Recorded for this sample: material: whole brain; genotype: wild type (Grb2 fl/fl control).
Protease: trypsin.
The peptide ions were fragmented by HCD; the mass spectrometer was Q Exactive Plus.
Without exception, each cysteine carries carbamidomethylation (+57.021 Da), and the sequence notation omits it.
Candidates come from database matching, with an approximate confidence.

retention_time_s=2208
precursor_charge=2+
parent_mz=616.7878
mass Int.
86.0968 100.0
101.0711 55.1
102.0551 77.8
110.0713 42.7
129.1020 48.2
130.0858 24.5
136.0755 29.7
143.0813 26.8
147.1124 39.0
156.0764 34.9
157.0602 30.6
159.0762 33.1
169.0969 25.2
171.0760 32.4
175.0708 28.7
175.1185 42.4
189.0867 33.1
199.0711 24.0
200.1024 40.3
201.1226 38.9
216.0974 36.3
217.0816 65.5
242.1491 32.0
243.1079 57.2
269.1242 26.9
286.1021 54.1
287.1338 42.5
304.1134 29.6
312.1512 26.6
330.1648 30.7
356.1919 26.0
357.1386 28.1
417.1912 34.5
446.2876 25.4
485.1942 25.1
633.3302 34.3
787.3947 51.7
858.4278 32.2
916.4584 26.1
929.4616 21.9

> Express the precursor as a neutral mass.
By the relation M = (m/z − 1.00728) × 2, M is 1231.561 Da.

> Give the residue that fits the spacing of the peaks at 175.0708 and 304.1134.
Gap 129.0426: glutamate (E), residue mass 129.0426.

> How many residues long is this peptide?
13 residues in total.

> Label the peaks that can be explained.
y1+ at 156.0764; y2+ at 243.1079; y3+ at 356.1919; y8+ at 787.3947; y9+ at 858.4278; y10+ at 929.4616; b2+ at 175.0708; b3+ at 304.1134; b2-H2O+ at 157.0602; b3-H2O+ at 286.1021; b4-H2O+ at 357.1386; b6-H2O+ at 485.1942; int AAG at 200.1024; int AGS at 216.0974; int AAGS at 287.1338; imm. L/I at 86.0968; imm. E at 102.0551; imm. H at 110.0713

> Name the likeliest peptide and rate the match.
- SSEAAGSSSLISH, 99%

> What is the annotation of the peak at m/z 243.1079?
m/z 243.1079 = y2+; the last 2 residues (SH), charge 1+.

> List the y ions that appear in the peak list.
y1, y2, y3, y8, y9 and y10.

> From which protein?
TBC1 domain family member 24 (Tbc1d24, Q3UUG6), residues 460 to 472.